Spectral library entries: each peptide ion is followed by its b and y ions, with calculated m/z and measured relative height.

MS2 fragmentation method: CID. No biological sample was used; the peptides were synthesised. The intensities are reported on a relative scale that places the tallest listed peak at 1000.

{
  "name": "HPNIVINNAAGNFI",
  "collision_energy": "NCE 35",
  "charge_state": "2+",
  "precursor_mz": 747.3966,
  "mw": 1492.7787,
  "ions": [[235.119, 10, "b2"], [279.170, 30, "y2"], [450.235, 20, "y4"], [462.246, 10, "b4"], [487.264, 10, "b9++"], [521.272, 40, "y5"], [522.783, 30, "b10++"], [561.314, 70, "b5"], [592.309, 20, "y6"], [608.315, 30, "b12++"], [674.398, 170, "b6"], [681.849, 1000, "b13++"], [706.352, 20, "y7"], [788.441, 30, "b7"], [820.395, 70, "y8"], [902.484, 30, "b8"], [933.479, 70, "y9"], [973.521, 90, "b9"], [1032.547, 20, "y10"], [1044.558, 120, "b10"], [1101.580, 20, "b11"], [1215.623, 70, "b12"], [1259.674, 20, "y12"]]
}

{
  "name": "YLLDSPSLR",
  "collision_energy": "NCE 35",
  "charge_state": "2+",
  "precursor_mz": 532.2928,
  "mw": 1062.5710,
  "ions": [[277.155, 450, "b2"], [390.239, 100, "b3"], [394.219, 20, "y7++"], [450.761, 20, "y8++"], [472.288, 140, "y4"], [505.266, 110, "b4"], [559.320, 200, "y5"], [592.298, 50, "b5"], [674.347, 390, "y6"], [787.431, 1000, "y7"], [900.515, 20, "y8"]]
}

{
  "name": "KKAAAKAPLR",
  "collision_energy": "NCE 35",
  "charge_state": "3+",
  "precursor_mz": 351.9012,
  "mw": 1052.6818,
  "ions": [[129.102, 250, "b2++"], [193.132, 250, "y3++"], [228.650, 250, "y4++"], [299.705, 125, "b6++"], [335.224, 375, "b7++"], [385.256, 750, "y3"], [399.271, 375, "b4"], [456.293, 375, "y4"], [463.301, 1000, "y9++"]]
}

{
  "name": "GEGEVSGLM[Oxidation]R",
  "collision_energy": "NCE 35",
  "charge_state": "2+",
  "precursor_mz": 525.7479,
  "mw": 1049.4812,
  "ions": [[175.119, 110, "y1"], [187.071, 160, "b2"], [244.093, 110, "b3"], [290.150, 30, "y5++"], [322.154, 100, "y2"], [339.684, 220, "y6++"], [373.135, 200, "b4"], [404.205, 200, "y7++"], [432.716, 240, "y8++"], [435.238, 100, "y3"], [472.204, 360, "b5"], [492.260, 830, "y4"], [497.237, 210, "y9++"], [559.236, 240, "b6"], [579.292, 1000, "y5"], [616.257, 30, "b7"], [678.360, 540, "y6"], [729.341, 80, "b8"], [807.403, 340, "y7"], [864.424, 230, "y8"], [876.377, 50, "b9"]]
}

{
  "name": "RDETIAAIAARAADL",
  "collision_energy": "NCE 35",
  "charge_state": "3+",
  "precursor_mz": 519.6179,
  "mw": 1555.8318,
  "ions": [[201.093, 40, "b3++"], [247.129, 240, "y2"], [318.166, 10, "y3"], [344.193, 20, "y7++"], [379.196, 40, "b7++"], [389.203, 40, "y4"], [401.178, 20, "b3"], [435.738, 90, "b8++"], [436.253, 40, "y9++"], [471.256, 190, "b9++"], [502.226, 20, "b4"], [506.775, 40, "b10++"], [545.304, 30, "y5"], [584.825, 160, "b11++"], [616.341, 100, "y6"], [620.344, 100, "b12++"], [655.862, 1000, "b13++"], [686.347, 30, "b6"], [687.378, 80, "y7"], [713.376, 360, "b14++"], [757.384, 40, "b7"]]
}

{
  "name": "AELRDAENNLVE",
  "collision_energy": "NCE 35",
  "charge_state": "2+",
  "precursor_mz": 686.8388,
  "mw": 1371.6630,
  "ions": [[247.129, 60, "y2"], [314.171, 10, "b3"], [470.272, 30, "b4"], [507.236, 40, "b9++"], [563.778, 610, "b10++"], [585.299, 20, "b5"], [586.799, 20, "y10++"], [588.299, 30, "y5"], [613.312, 1000, "b11++"], [651.320, 30, "y11++"], [656.336, 40, "b6"], [717.341, 10, "y6"], [785.379, 50, "b7"], [899.422, 30, "b8"], [1013.465, 40, "b9"], [1126.549, 240, "b10"], [1225.617, 30, "b11"]]
}

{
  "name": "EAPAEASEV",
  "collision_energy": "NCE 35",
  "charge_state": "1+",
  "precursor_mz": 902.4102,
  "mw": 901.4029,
  "ions": [[298.140, 50, "b3"], [369.177, 230, "b4"], [405.198, 20, "y4"], [498.219, 80, "b5"], [534.241, 60, "y5"], [569.257, 150, "b6"], [656.289, 140, "b7"], [702.330, 1000, "y7"], [785.331, 920, "b8"]]
}

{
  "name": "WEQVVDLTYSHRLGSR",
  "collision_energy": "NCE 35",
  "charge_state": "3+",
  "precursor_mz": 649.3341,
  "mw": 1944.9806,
  "ions": [[216.632, 20, "y4++"], [316.129, 80, "b2"], [406.728, 10, "y7++"], [444.188, 50, "b3"], [488.260, 20, "y8++"], [538.783, 120, "y9++"], [543.256, 40, "b4"], [595.325, 170, "y10++"], [642.325, 30, "b5"], [652.839, 10, "y11++"], [702.373, 400, "y12++"], [751.907, 430, "y13++"], [757.352, 20, "b6"], [757.873, 10, "b12++"], [814.415, 10, "b13++"], [815.937, 1000, "y14++"], [880.458, 200, "y15++"], [886.442, 10, "b15++"]]
}

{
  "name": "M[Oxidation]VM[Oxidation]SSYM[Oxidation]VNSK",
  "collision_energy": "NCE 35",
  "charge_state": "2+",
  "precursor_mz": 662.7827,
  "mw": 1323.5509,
  "ions": [[234.145, 250, "y2"], [247.111, 208, "b2"], [348.188, 333, "y3"], [394.146, 292, "b3"], [447.256, 208, "y4"], [481.179, 125, "b4"], [539.731, 292, "y9++"], [568.211, 167, "b5"], [594.292, 375, "y5"], [731.274, 83, "b6"], [757.355, 417, "y6"], [844.387, 375, "y7"], [878.309, 167, "b7"], [931.419, 875, "y8"], [977.378, 292, "b8"], [1078.454, 1000, "y9"], [1091.421, 208, "b9"], [1177.523, 125, "y10"], [1178.453, 250, "b10"]]
}